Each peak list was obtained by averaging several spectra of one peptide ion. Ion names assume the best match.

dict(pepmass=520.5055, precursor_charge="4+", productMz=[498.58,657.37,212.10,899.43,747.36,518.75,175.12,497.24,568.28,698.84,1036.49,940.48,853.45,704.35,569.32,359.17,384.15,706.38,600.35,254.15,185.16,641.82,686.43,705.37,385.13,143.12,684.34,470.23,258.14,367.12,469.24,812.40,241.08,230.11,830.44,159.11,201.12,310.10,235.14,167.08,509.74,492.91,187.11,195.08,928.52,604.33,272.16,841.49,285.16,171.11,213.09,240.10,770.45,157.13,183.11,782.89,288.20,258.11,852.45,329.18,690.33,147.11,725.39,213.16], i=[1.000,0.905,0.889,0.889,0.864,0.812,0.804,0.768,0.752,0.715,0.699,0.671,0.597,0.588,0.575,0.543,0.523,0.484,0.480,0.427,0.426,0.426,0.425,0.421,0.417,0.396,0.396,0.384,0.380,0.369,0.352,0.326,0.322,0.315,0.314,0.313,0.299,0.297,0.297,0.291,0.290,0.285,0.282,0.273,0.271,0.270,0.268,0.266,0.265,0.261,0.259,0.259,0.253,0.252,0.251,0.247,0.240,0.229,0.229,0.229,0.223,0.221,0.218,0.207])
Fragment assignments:
  175.12 y1 +R
  288.20 y2 +L
  569.32 y5 +GSH
  285.16 y5 2+
  684.34 y6 +D
  812.40 y7 +Q
  899.43 y8 +S
  1036.49 y9 +H
  518.75 y9 2+
  641.82 y11 2+ +FV
  698.84 y12 2+ +N
  747.36 y13 2+ +P
  498.58 y13 3+
  782.89 y14 2+ +A
  258.11 b2 +QE
  509.74 y9-H2O 2+
  690.33 y12-NH3 2+
  240.10 b2-H2O
  241.08 b2-NH3
  384.15 b4-H2O
  385.13 b4-NH3
  497.24 b5-H2O
  230.11 a2
  143.12 int. GI-CO
  171.11 int. GI
  212.10 int. PN
  258.14 int. SGI
  329.18 int. SGIA
  359.17 int. PNF
Likeliest peptide: QESGIAPNFVHSQDGSHLR
Certainty: 99%
Not ruled out: n/a
PTMs: none; Formula: C88H135N29O30; Calculated mass: 2077.9930 Da; Explained intensity: 53%; Order taken from the database: Q1-E2, S3-I5, F9-V10, G15-H17

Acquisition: The material is from Escherichia coli. Acquired with HCD fragmentation.